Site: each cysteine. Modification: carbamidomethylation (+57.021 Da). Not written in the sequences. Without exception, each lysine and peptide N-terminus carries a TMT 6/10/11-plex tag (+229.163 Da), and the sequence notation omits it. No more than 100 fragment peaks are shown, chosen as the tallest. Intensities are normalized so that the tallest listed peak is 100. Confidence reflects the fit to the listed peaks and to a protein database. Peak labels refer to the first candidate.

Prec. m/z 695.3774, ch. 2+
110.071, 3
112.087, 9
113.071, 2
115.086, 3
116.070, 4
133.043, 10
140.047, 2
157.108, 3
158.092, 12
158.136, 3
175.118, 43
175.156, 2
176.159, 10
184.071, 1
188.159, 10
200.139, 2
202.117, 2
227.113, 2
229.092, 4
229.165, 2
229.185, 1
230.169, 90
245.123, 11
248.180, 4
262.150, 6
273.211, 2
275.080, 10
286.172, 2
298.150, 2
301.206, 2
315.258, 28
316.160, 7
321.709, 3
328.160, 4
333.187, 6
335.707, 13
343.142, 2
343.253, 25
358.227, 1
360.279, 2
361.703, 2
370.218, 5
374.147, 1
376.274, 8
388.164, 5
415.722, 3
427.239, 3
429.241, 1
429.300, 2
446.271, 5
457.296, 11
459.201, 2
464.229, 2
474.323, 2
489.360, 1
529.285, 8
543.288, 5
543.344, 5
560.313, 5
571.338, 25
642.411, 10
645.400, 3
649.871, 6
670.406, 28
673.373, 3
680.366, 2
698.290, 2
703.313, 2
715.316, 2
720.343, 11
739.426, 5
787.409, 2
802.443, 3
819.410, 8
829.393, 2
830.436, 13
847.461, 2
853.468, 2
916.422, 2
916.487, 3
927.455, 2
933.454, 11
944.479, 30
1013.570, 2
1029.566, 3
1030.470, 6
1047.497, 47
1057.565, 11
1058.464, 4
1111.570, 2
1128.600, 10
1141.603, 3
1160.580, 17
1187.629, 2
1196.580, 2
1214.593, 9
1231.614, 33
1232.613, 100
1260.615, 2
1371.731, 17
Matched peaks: imm(R-NH3) = 112.087 | imm(C(cam)) = 133.043 | y1-H2O = 157.108 | y1-NH3 = 158.092 | y1 = 175.118 | int NN = 229.092 | tag ion = 230.169 | y2-NH3 = 245.123 | y2 = 262.150 | int CN = 275.080 | a1 = 315.258 | y3-NH3 = 316.160 | int NNV = 328.160 | y3 = 333.187 | b1 = 343.253 | int NVC = 374.147 | int CNL = 388.164 | y4-NH3 = 429.241 | a2 = 429.300 | y4 = 446.271 | b2 = 457.296 | int CNLA = 459.201 | y5-NH3 = 543.288 | a3 = 543.344 | y5 = 560.313 | b3 = 571.338 | a4 = 642.411 | b4 = 670.406 | y6-NH3 = 703.313 | y6 = 720.343 | a5 = 802.443 | y7 = 819.410 | b5 = 830.436 | y8-NH3 = 916.422 | a6 = 916.487 | b6-NH3 = 927.455 | y8 = 933.454 | b6 = 944.479 | a7 = 1029.566 | y9-NH3 = 1030.470 | y9 = 1047.497 | b7 = 1057.565 | b8-NH3 = 1111.570 | b8 = 1128.600
Putative peptide: INNVCNLASR, confident
PTMs: only the fixed ones
Elemental formula: C54[13C]4H101N18[15N]O18S
Share of listed intensity explained: 62%
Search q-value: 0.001
Neutral mass: 1388.740 Da
Peptide ends: one end was not made by the enzyme
Order not fixed by the main ion series: none

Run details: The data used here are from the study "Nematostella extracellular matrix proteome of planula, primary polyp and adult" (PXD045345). The sample analysed here came from Nematostella vectensis. Sample conditions: material: decellularized mesoglea (extracellular matrix). Peptides were generated by digestion with trypsin. Instrument: Q Exactive.